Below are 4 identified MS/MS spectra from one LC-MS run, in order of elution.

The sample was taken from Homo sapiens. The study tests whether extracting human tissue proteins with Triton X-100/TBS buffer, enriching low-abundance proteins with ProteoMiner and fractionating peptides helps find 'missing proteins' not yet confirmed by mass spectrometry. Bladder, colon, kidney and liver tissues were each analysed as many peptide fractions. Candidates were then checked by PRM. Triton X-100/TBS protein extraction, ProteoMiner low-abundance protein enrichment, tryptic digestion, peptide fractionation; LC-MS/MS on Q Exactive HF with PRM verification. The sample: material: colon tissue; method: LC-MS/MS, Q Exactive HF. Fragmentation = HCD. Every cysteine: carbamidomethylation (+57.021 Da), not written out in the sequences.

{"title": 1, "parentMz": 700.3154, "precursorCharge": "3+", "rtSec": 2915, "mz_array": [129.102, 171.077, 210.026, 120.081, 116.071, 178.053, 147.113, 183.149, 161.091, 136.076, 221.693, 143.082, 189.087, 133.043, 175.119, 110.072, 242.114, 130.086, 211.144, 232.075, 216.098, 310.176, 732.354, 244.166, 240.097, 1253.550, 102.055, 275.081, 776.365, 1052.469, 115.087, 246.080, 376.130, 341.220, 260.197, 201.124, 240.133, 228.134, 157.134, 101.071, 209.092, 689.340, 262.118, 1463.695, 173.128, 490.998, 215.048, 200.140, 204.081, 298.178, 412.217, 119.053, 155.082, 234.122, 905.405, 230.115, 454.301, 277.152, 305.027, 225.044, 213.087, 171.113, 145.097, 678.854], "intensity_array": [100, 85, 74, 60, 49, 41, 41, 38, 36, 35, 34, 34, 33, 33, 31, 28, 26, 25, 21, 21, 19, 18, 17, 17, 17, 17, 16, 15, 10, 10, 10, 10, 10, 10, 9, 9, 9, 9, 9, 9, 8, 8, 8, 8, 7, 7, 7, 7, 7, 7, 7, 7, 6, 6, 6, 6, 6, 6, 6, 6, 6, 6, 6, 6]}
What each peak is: {"y1 +K": 147.113, "y2 +Y": 310.176, "y5 +HQN": 689.340, "y6 +S": 776.365, "y7 +E": 905.405, "y8 +F": 1052.469, "y10 +SN": 1253.550, "y12 +PL": 1463.695, "y12^2": 732.354, "b2 +ST": 189.087, "y1-H2O": 129.102, "y1-NH3": 130.086, "b2-H2O": 171.077, "b3-H2O": 242.114, "a2": 161.091, "int(PLS)": 298.178, "int(CNT)": 376.130, "int(PLSN)": 412.217, "Imm-Q": 101.071, "Imm-E": 102.055, "Imm-H": 110.072, "Imm-F": 120.081, "Imm-C(cam)": 133.043, "Imm-Y": 136.076}
Putative IDs:
1. STACNTPLSNFESHQNYK at M+1 (prob. 0.90)
Mods: only the fixed ones; Chemical formula: C88H132N26O32S; Species: Homo sapiens; Observed mass: 2097.924 Da (M+1 peak); Order taken from the database: S1-T2, A3-T6, P7-L8, S9-N10, H14-N16

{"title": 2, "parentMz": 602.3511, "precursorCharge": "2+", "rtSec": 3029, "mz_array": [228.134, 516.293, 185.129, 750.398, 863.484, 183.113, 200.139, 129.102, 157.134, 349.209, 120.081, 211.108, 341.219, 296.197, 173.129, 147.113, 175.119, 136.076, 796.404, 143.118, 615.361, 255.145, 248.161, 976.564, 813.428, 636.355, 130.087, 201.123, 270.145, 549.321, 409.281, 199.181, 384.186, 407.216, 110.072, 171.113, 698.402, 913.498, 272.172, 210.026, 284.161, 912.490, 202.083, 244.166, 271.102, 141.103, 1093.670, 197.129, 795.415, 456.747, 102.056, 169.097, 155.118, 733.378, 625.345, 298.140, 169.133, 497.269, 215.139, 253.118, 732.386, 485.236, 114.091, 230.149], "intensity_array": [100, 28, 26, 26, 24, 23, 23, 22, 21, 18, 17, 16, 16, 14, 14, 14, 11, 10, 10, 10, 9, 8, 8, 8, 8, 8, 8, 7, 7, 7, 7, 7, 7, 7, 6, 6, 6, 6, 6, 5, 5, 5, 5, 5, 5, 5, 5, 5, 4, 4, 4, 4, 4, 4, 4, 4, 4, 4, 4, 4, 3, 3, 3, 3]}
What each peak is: {"y1 +K": 147.113, "y2 +T": 248.161, "y3 +T": 349.209, "y5 +SI": 549.321, "y6 +S": 636.355, "y7 +N": 750.398, "y8 +I": 863.484, "y9 +I": 976.564, "b2 +LN": 228.134, "b3 +I": 341.219, "y1-H2O": 129.102, "y1-NH3": 130.087, "y2-H2O": 230.149, "y7-H2O": 732.386, "y7-NH3": 733.378, "b2-NH3": 211.108, "a2": 200.139, "int(SI-CO)": 173.129, "int(SI-H2O)": 183.113, "int(IT-H2O)": 197.129, "int(SI)": 201.123, "int(NS)": 202.083, "int(IT)": 215.139}
Putative IDs:
1. LNIINSSITTK (prob. 0.99)
Mods: none; Chemical formula: C52H94N14O18; Species: Homo sapiens; Observed mass: 1202.688 Da; Order taken from the database: L1-N2, S7-I8

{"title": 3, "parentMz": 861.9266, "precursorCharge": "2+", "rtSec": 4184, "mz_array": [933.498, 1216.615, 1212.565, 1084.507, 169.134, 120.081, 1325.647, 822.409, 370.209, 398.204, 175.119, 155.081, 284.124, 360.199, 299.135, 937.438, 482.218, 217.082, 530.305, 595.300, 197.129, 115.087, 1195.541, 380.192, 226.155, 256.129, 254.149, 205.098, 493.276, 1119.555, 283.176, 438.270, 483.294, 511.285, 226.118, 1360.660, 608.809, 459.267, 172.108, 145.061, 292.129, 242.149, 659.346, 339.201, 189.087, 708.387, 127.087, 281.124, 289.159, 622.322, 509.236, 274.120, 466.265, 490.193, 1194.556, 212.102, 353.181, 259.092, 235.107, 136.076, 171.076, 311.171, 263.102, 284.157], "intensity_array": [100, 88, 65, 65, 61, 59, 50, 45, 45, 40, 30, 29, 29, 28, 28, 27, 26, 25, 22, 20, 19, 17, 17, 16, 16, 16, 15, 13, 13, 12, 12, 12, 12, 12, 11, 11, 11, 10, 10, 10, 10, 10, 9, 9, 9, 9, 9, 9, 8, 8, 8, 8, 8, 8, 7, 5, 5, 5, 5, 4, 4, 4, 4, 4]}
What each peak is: {"y1 +R": 175.119, "y2 +N": 289.159, "y3 +A": 360.199, "y4 +V": 459.267, "y5 +A": 530.305, "y6 +E": 659.346, "y7 +Y": 822.409, "y8 +D": 937.438, "y9 +F": 1084.507, "y10 +Q": 1212.565, "y11 +L": 1325.647, "b2 +SG": 145.061, "b4 +GP": 299.135, "b5 +V": 398.204, "b6 +L": 511.285, "y10-H2O": 1194.556, "y10-NH3": 1195.541, "b4-H2O": 281.124, "b5-H2O": 380.192, "b6-H2O": 493.276, "b7-NH3": 622.322, "a5": 370.209, "a6": 483.294, "int(GP-CO)": 127.087, "int(GP)": 155.081, "int(PV-CO)": 169.134, "int(PV)": 197.129, "int(GGP)": 212.102, "int(FD-CO)": 235.107, "int(LQ)": 242.149, "int(GPV)": 254.149, "int(FD)": 263.102, "int(GGPV)": 311.171, "int(PVLQ)": 438.270, "Imm-F": 120.081, "Imm-Y": 136.076}
Putative IDs:
1. SGGPVLQFDYEAVANR (prob. 0.99)
Mods: none; Chemical formula: C76H115N21O25; Species: Homo sapiens; Observed mass: 1721.839 Da; Order taken from the database: S1-G2, G3-P4

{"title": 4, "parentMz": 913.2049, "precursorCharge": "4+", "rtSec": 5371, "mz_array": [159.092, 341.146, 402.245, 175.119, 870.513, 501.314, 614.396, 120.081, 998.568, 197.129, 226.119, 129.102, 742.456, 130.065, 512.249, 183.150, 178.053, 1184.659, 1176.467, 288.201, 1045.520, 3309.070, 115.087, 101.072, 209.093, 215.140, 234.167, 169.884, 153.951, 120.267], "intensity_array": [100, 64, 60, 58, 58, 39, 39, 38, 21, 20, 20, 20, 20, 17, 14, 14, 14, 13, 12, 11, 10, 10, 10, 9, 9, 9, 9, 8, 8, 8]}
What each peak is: {"y1 +R": 175.119, "y2 +I": 288.201, "y3 +N": 402.245, "y4 +V": 501.314, "y5 +L": 614.396, "y6 +Q": 742.456, "y7 +Q": 870.513, "y8 +Q": 998.568, "y9 +W": 1184.659, "b12": 1176.467, "int(VP)": 197.129, "int(PQ)": 226.119, "int(PQD)": 341.146, "int(PVWE)": 512.249, "Imm-Q": 101.072, "Imm-W": 159.092}
Putative IDs:
1. EGSDSEKGEGAEPLKVPVWEPQDWQQQLVNIR at M+1 (prob. 0.90)
Mods: none; Chemical formula: C160H246N44O54; Species: Homo sapiens; Observed mass: 3648.790 Da (M+1 peak); Order taken from the database: E1-E12, P13-D23